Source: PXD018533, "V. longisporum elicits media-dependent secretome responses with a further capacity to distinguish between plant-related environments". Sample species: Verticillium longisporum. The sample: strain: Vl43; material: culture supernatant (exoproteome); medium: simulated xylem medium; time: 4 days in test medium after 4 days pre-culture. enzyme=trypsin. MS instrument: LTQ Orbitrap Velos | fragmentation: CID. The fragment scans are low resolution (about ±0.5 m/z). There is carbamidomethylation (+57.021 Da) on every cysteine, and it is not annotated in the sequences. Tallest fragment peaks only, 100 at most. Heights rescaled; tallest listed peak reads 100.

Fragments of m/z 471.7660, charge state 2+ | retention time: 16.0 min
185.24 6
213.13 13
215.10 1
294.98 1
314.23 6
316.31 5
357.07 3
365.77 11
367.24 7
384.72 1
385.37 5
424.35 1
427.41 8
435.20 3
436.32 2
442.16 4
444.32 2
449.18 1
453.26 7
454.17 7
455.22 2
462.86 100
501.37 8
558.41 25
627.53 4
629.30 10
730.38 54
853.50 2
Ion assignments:
- y3 +PEA, 316.31
- y4 +K, 444.32
- y5 +G, 501.37
- y6 +G, 558.41
- y7 +A, 629.30
- y8 +T, 730.38
- y8^2, 365.77
- b2 +VI, 213.13
- b3 +T, 314.23
- b4 +A, 385.37
- b5 +G, 442.16
- b7 +GK, 627.53
- b9 +PE, 853.50
- b4-H2O, 367.24
- b5-H2O, 424.35
- a2, 185.24
- b9^2 or y4-NH3, 427.41
- precursor-H2O^2, 462.86
Candidate peptides: {"VITAGGKPEA": 0.99}
Calculated monoisotopic mass: 941.5182 Da; Error: -0.8 ppm; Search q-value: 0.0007; Residues whose order the peaks leave open: V1-I2, P8-E9